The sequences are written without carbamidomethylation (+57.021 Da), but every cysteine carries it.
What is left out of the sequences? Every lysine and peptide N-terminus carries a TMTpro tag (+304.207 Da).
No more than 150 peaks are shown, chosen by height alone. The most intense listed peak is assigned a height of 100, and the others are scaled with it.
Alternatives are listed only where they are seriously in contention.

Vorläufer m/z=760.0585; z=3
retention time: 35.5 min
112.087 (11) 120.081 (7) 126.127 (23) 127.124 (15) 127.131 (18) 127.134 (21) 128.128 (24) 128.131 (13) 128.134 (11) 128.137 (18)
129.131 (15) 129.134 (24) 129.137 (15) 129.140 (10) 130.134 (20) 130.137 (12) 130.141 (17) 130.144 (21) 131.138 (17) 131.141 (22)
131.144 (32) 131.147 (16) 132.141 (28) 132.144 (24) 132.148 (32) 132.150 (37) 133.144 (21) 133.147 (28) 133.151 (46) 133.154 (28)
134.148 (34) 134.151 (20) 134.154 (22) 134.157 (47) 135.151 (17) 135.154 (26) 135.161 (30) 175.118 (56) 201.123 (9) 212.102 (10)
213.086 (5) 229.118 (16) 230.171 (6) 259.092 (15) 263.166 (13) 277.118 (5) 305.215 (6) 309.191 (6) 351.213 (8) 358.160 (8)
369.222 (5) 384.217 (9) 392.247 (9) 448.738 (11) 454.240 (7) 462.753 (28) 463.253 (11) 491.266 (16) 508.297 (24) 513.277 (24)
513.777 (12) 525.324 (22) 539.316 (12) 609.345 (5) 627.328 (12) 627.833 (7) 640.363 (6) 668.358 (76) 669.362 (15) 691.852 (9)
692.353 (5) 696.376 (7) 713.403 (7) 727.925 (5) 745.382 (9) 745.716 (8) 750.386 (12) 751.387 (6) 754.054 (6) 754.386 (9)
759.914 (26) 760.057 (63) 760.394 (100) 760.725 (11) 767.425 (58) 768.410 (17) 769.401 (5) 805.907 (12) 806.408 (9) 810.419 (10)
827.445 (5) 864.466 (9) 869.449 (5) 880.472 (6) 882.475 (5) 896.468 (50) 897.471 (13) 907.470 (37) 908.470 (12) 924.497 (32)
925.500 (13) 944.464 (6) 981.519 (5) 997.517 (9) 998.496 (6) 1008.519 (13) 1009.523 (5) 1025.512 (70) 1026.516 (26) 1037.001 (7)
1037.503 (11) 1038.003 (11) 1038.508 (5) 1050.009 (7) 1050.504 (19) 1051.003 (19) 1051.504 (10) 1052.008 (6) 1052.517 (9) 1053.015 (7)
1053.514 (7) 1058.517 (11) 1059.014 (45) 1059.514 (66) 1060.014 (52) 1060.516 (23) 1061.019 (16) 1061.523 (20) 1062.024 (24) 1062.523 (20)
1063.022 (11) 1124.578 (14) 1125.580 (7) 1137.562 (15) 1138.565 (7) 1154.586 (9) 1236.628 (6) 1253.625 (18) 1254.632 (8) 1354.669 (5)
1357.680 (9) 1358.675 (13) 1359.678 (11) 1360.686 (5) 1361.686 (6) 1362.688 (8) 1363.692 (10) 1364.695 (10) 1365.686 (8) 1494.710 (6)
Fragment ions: y1 +R at 175.118; y4 +PPR at 525.324; y4++ at 263.166; y6 +ST at 713.403; y7 +N at 827.445; y8 +P at 924.497; y8++ at 462.753; y9++ +T at 513.277; y10 +E at 1154.586; y11++ +V at 627.328; y12++ +E at 691.852; y14++ +VE at 805.907; b1 +S at 392.247; b2 +F at 539.316; b3 +E at 668.358; b4 +V at 767.425; b5 +E at 896.468; b6 +E at 1025.512; b7 +V at 1124.578; b8 +E at 1253.625; b9 +T at 1354.669; y4-NH3 at 508.297; y5-NH3 at 609.345; y6-NH3 at 696.376; y7-NH3 at 810.419; y8-NH3 at 907.470; y8-NH3++ at 454.240; y9-NH3 at 1008.519; y10-NH3 at 1137.562; y11-NH3 at 1236.628; y12-H2O at 1364.695; y13-NH3 at 1494.710; a3 at 640.363; a6 at 997.517; parent-H2O+++ at 754.054; parent-NH3+++ at 754.386; parent+++ at 760.057; internal-EV-CO at 201.123; internal-PN at 212.102; internal-EV at 229.118; internal-EE at 259.092; internal-FE at 277.118; internal-PPR at 351.213; internal-EVE at 358.160; imm(R-NH3) at 112.087; imm(F) at 120.081; tag ion at 305.215; reporter at 126.127; reporter at 127.124; reporter at 127.131; reporter at 127.134; reporter at 128.128; reporter at 128.131; reporter at 128.134; reporter at 128.137; reporter at 129.131; reporter at 129.134; reporter at 129.137; reporter at 129.140; reporter at 130.134; reporter at 130.137; reporter at 130.141; reporter at 130.144; reporter at 131.138; reporter at 131.141; reporter at 131.144; reporter at 131.147; reporter at 132.141; reporter at 132.144; reporter at 132.148; reporter at 132.150; reporter at 133.144; reporter at 133.147; reporter at 133.151; reporter at 133.154; reporter at 134.148; reporter at 134.151; reporter at 134.154; reporter at 134.157; reporter at 135.151; reporter at 135.154; reporter at 135.161; y8++ M+1 at 463.253; y9++ M+1 at 513.777; y11++ M+1 at 627.833; b3 M+1 at 669.362; y12++ M+1 at 692.353; parent+++ M+1 at 760.394; parent+++ M+2 at 760.725; y14++ M+1 at 806.408; b5 M+1 at 897.471; y8-NH3 M+1 at 908.470; y8 M+1 at 925.500; y9-NH3 M+1 at 1009.523; b6 M+1 at 1026.516; b7 M+1 at 1125.580; y10-NH3 M+1 at 1138.565; b8 M+1 at 1254.632
Sequences that fit:
#1 SFEVEEVETPNSTPPRR | 0.99
Modified residues: only the fixed ones
Formula: C92[13C]7H157N25[15N]2O34
Calculated mass: 2277.1562 Da
Explained intensity: 74%
Cleavages seen: 13 of 16
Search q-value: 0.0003
From protein: Septin-9 (SEPTIN9, Q9UHD8)
Residues: 30-46
Taxon: Homo sapiens
Order not fixed by the main ion series: S12-T13, P14-R16

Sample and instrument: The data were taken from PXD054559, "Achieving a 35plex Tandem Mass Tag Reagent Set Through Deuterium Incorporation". Sample source (organism): Homo sapiens. Sample details: material: cells. Enzyme: trypsin. The peptide ions were fragmented by HCD.